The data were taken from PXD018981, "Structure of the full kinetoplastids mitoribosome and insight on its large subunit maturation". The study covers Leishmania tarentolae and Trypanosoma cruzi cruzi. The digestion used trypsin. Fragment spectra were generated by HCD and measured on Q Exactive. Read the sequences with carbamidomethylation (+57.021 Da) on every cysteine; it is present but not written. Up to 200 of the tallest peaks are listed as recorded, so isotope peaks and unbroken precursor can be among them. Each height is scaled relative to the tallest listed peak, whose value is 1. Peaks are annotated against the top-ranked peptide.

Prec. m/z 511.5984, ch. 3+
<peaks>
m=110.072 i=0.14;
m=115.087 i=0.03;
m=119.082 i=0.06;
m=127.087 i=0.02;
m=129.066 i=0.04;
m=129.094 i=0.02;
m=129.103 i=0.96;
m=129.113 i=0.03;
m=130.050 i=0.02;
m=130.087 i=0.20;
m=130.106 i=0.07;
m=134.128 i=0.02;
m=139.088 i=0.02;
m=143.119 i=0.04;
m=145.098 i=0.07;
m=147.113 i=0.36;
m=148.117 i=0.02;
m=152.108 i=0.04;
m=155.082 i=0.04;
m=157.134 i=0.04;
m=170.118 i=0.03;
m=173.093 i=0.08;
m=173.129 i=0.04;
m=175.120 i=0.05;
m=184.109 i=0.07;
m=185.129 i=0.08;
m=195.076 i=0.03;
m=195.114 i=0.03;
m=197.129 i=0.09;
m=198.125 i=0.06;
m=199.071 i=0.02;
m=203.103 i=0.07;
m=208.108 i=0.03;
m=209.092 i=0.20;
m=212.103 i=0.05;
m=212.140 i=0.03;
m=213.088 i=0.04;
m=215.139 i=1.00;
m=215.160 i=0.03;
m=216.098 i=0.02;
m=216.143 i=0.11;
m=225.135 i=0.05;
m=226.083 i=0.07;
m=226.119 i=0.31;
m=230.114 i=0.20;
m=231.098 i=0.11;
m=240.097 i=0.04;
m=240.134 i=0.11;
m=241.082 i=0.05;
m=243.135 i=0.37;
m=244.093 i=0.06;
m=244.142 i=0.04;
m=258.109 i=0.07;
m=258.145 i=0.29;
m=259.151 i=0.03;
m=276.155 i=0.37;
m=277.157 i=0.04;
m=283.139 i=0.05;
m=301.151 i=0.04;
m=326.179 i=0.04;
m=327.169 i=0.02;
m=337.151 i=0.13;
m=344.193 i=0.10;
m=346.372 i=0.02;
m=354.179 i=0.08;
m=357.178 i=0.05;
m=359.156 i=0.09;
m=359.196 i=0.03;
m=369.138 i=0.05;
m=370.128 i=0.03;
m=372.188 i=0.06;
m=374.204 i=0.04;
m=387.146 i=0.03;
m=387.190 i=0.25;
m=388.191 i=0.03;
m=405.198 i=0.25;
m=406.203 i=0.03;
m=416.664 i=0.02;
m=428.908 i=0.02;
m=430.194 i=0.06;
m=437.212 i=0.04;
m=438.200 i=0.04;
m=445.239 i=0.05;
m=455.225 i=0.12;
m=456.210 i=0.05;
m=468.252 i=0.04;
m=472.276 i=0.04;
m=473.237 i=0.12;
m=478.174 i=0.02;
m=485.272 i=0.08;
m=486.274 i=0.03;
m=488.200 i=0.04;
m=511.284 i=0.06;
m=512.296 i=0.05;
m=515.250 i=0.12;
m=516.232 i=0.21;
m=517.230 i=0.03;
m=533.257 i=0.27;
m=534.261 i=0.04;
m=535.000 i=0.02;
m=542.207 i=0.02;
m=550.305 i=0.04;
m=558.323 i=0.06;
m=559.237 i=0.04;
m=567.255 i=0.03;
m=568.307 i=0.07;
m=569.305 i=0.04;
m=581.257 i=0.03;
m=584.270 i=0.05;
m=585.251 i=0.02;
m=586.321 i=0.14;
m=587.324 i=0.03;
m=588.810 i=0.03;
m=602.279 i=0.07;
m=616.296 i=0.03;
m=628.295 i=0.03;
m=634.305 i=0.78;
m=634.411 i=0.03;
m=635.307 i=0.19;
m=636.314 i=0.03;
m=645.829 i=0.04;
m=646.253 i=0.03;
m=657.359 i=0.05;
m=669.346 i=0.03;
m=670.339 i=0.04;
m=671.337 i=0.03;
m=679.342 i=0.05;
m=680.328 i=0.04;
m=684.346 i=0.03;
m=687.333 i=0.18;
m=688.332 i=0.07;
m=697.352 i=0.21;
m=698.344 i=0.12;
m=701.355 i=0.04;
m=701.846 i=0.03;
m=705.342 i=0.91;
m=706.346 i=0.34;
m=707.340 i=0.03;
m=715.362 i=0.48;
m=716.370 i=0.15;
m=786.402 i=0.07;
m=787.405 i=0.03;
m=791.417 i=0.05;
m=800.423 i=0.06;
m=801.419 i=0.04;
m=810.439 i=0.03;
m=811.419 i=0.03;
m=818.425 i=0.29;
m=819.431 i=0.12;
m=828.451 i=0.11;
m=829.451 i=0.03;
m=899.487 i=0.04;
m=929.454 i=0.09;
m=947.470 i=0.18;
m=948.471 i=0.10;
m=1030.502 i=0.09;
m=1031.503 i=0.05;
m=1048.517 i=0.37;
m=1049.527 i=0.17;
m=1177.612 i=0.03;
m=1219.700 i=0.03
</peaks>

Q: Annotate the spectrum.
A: 147.113 = y(1) +K | 276.155 = y(2) +E | 405.198 = y(3) +E | 203.103 = y(3)^2+ | 533.257 = y(4) +Q | 634.305 = y(5) +T | 705.342 = y(6) +A | 818.425 = y(7) +I | 947.470 = y(8) +E | 1048.517 = y(9) +T | 588.810 = y(10)^2+ +K | 645.829 = y(11)^2+ +N | 243.135 = b(2) +LE | 357.178 = b(3) +N | 485.272 = b(4) +K | 586.321 = b(5) +T | 715.362 = b(6) +E | 828.451 = b(7) +I | 899.487 = b(8) +A | 129.103 = y(1)-H2O | 130.087 = y(1)-NH3 | 258.145 = y(2)-H2O | 387.190 = y(3)-H2O | 515.250 = y(4)-H2O | 516.232 = y(4)-NH3 | 616.296 = y(5)-H2O | 687.333 = y(6)-H2O | 800.423 = y(7)-H2O | 929.454 = y(8)-H2O | 1030.502 = y(9)-H2O | 701.846 = y(12)-NH3^2+ | 568.307 = b(5)-H2O | 697.352 = b(6)-H2O | 810.439 = b(7)-H2O | 811.419 = b(7)-NH3 | 215.139 = a(2) | 558.323 = a(5) | 145.098 = AT-CO internal | 155.082 = AT-H2O internal | 157.134 = IA-CO internal | 173.093 = AT internal | 185.129 = IA internal | 212.103 = TQ-H2O internal | 213.088 = TE-H2O internal | 216.098 = EN-CO internal | 226.083 = EN-H2O internal | 230.114 = TQ internal | 231.098 = TE internal | 240.097 = QE-H2O internal | 244.093 = EN internal | 258.109 = QE internal | 283.139 = ATQ-H2O internal | 301.151 = ATQ internal | 344.193 = NKT internal | 354.179 = ENK-H2O internal | 359.156 = TQE internal | 359.196 = KTE internal | 372.188 = ENK internal | 430.194 = ATQE internal | 472.276 = KTEI internal | 473.237 = ENKT internal | 488.200 = TQEE internal | 148.117 = y(1) iso1 | 216.143 = a(2) iso1 | 259.151 = y(2)-H2O iso1 | 277.157 = y(2) iso1 | 388.191 = y(3)-H2O iso1 | 406.203 = y(3) iso1 | 486.274 = b(4) iso1 | 534.261 = y(4) iso1 | 587.324 = b(5) iso1 | 635.307 = y(5) iso1 | 636.314 = y(5) iso2 | 688.332 = y(6)-H2O iso1 | 706.346 = y(6) iso1 | 716.370 = b(6) iso1 | 801.419 = y(7)-H2O iso1 | 819.431 = y(7) iso1 | 829.451 = b(7) iso1 | 948.471 = y(8) iso1 | 1031.503 = y(9)-H2O iso1 | 1049.527 = y(9) iso1

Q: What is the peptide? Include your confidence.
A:
  LENKTEIATQEEK, very strong, 99%

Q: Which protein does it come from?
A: Enoyl-CoA hydratase/isomerase domain-containing protein (LtaPh_3633800, A0A640KUU3, Leishmania tarentolae), residues 1077 to 1089.

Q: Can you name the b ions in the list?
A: b2, b3, b4, b5, b6, b7 and b8.

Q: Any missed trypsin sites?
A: n = 1; after K4.

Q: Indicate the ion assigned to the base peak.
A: You are looking at a(2) at m/z 215.139, which corresponds to the first 2 residues (LE), charge 1+, minus CO.